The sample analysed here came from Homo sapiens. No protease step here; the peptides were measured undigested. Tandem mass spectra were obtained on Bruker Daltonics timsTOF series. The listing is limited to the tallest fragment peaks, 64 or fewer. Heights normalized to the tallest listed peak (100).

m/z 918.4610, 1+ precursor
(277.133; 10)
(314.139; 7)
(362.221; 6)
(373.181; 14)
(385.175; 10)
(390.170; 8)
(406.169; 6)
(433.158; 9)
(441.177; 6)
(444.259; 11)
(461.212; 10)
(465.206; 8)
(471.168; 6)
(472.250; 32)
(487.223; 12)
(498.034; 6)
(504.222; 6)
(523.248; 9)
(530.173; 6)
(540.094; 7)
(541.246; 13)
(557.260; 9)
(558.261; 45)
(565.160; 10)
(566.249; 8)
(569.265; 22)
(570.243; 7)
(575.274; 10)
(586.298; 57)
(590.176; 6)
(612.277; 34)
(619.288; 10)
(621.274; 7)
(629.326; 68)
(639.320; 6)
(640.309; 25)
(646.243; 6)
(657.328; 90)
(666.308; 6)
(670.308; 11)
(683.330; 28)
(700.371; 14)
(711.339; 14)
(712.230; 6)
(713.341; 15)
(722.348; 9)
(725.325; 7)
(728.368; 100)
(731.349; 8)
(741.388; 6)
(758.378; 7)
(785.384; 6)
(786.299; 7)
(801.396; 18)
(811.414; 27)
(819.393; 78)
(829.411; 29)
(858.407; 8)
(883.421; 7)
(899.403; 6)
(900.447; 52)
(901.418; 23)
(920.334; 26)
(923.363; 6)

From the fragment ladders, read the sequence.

The neutral mass calculated from the precursor m/z 918.4610 and charge 1+ is 917.454 Da.

y series, read from the C-terminus, starting from water plus a proton (19.018):
y? 575.274: +556.256 = a gap that this step does not resolve
y? 722.348: +147.074 = F
y? 819.393: +97.045 = P
Mass difference, last y ion to MH+: 99.07 = V

Series: b; read from: N-terminus; start: a proton (1.007):
b? 472.250: +471.243 = a gap that this step does not resolve
b? 586.298: +114.048 = N
b? 657.328: +71.030 = A
b? 728.368: +71.040 = A
b? 829.411: +101.043 = T
End of the b ladder to MH+ - H2O: 71.04 = A

Joining the ladders at b 472.250 and y 575.274: 128.06 = Q

Sequence matched: VPFQNAATA (theoretical mass 917.461 Da).

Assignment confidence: firm, 99%
Peak annotations:
- b7, 728.37
- b6, 657.33
- y8, 819.39
- b5, 586.30
- precursor-H2O, 900.45
- PFQNA internal, 558.26
- b4, 472.25
- b8, 829.41
- b8-H2O, 811.41
- b6-NH3, 640.31
- precursor-NH3, 901.42
- b5-NH3, 569.27
- y8-H2O, 801.40
- b7-NH3, 711.34
- a7, 700.37
- PFQ internal, 373.18
- PFQN internal, 487.22
- a4, 444.26
- FQNA internal, 461.21
- y6, 575.27
- QNAA internal, 385.18
- y6-H2O, 557.26
- y7, 722.35
- FQN internal, 390.17
- QNA internal, 314.14
- b6-H2O, 639.32